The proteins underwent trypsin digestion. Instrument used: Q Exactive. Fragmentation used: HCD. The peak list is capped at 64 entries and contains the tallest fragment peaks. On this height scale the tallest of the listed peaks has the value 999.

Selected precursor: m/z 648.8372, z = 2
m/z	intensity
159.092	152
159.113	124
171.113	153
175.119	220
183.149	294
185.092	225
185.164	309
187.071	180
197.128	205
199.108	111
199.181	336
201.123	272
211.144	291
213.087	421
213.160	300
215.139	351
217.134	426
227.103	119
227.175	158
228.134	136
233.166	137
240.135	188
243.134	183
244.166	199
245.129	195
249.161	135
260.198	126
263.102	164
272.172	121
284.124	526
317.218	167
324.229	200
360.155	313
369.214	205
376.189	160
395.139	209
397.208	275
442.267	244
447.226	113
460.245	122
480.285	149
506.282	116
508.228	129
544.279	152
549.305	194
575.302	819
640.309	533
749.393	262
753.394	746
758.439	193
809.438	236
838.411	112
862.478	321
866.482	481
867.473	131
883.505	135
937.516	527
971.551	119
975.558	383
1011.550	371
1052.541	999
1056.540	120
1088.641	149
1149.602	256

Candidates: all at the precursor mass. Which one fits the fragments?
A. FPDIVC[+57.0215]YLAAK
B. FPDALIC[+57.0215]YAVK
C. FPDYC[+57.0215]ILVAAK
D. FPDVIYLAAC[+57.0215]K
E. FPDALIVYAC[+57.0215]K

B, that is, FPDALIC[+57.0215]YAVK. Series b and y, matched ions: 6 for A, 12 for B, 6 for C, 6 for D and 10 for E.

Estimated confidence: 99%
Fragment matches:
ion	m/z
y9	1052.541
y10(2+)	575.302
y6	753.394
y5	640.309
y8	937.516
internal PDA	284.124
y7	866.482
a2	217.134
b3	360.155
internal PDAL	397.208
y10	1149.602
internal C[+57.0215]YA	395.139
b2	245.129
y3	317.218
b5	544.279
y4	480.285